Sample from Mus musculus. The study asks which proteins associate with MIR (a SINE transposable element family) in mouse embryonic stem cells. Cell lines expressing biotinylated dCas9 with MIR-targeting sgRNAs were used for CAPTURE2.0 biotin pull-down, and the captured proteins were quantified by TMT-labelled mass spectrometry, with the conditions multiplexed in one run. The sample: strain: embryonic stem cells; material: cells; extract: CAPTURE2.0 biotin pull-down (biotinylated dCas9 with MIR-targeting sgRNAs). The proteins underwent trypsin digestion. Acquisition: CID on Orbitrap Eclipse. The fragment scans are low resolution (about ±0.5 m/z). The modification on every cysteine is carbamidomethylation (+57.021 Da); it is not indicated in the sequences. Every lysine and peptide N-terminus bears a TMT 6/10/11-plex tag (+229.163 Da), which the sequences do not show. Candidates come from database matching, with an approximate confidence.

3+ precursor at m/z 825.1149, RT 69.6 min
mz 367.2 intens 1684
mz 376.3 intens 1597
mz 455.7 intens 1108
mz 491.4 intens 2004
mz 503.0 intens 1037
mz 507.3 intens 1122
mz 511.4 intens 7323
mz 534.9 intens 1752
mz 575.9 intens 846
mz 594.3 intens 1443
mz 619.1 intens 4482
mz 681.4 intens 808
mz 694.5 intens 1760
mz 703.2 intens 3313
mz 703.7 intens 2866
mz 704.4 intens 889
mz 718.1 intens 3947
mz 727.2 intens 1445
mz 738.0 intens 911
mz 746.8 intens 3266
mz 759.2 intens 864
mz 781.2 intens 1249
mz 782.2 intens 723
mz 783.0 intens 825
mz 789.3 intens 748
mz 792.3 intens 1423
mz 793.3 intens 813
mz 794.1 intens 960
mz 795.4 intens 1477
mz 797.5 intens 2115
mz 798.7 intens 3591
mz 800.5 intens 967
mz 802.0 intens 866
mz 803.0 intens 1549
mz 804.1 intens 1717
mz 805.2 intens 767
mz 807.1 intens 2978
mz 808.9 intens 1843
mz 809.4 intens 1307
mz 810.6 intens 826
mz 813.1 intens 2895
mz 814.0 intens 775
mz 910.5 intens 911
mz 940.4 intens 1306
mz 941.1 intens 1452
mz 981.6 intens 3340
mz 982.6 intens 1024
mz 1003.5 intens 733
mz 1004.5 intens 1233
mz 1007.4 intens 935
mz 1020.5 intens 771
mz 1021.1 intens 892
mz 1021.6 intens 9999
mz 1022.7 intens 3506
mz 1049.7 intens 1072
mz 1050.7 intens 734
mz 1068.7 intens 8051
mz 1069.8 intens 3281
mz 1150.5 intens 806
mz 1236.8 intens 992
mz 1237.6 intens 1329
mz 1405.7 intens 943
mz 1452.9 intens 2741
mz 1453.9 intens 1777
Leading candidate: IINLNLASPASEPENSSMK (prob. 0.99)
Formula: C101[13C]8H183N25[15N]2O35S
Theoretical neutral mass: 2472.3300 Da
Mass error: -2.9 ppm
Bonds covered: 11 of 18
Protein match: MORC family CW-type zinc finger protein 3 (Morc3, F7BJB9)
Organism: Mus musculus
Precursor neutral mass: 2472.323 Da
Fragment ions:
| m/z | ion |
|---|---|
| 376.3 | y_1 |
| 507.3 | y_2 |
| 594.3 | y_3 |
| 681.4 | y_4 |
| 795.4 | y_5 |
| 1021.6 | y_7 |
| 511.4 | y_7++ |
| 1150.5 | y_8 |
| 575.9 | y_8++ |
| 1237.6 | y_9 |
| 1405.7 | y_11 |
| 703.2 | y_11++ |
| 746.8 | y_12++ |
| 797.5 | b_5 |
| 981.6 | b_7 |
| 1068.7 | b_8 |
| 1236.8 | b_10 |
| 619.1 | b_10++ |
| 1452.9 | b_12 |
| 727.2 | b_12++ |
| 1049.7 | b_18++ |
| 1003.5 | y_7-H2O |
| 694.5 | y_11-H2O++ |
| 738.0 | y_12-H2O++ |
| 718.1 | b_12-H2O++ |
| 982.6 | b_7 M+1 |
| 1022.7 | y_7 M+1 |
| 1069.8 | b_8 M+1 |
| 1453.9 | b_12 M+1 |